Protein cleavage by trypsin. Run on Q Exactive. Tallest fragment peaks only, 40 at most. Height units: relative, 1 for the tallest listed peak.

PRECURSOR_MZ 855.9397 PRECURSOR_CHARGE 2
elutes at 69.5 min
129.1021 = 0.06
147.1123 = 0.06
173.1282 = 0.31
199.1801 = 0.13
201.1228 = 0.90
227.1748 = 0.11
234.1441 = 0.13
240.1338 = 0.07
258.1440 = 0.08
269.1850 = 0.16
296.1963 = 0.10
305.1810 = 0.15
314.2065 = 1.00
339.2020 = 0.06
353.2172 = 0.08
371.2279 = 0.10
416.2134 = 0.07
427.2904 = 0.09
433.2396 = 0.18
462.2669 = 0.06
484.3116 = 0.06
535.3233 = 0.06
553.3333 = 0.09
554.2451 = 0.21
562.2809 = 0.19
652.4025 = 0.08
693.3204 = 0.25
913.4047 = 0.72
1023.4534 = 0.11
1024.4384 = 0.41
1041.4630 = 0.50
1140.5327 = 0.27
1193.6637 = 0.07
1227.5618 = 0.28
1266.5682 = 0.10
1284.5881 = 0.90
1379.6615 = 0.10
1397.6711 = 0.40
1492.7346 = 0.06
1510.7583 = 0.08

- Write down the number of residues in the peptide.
  16 amino acid residues.

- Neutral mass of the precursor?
  1709.865 Da, obtained as 2 × (m/z − 1.00728).

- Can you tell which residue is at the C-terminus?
  K, lysine.

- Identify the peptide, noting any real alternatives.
  1. SLLLGSVQGYMEQASK, probability 99%

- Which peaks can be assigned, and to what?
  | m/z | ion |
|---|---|
| 147.1123 | y1 |
| 234.1441 | y2 |
| 305.1810 | y3 |
| 433.2396 | y4 |
| 562.2809 | y5 |
| 693.3204 | y6 |
| 913.4047 | y8 |
| 1041.4630 | y9 |
| 1140.5327 | y10 |
| 1227.5618 | y11 |
| 1284.5881 | y12 |
| 1397.6711 | y13 |
| 1510.7583 | y14 |
| 201.1228 | b2 |
| 314.2065 | b3 |
| 427.2904 | b4 |
| 484.3116 | b5 |
| 129.1021 | y1-H2O |
| 416.2134 | y4-NH3 |
| 1023.4534 | y9-H2O |
| 1024.4384 | y9-NH3 |
| 1266.5682 | y12-H2O |
| 1379.6615 | y13-H2O |
| 1492.7346 | y14-H2O |
| 296.1963 | b3-H2O |
| 553.3333 | b6-H2O |
| 652.4025 | b7-H2O |
| 173.1282 | a2 |
| 199.1801 | internal-LL-CO |
| 227.1748 | internal-LL |
| 240.1338 | internal-LGS-H2O |
| 258.1440 | internal-LGS |
| 371.2279 | internal-LLGS |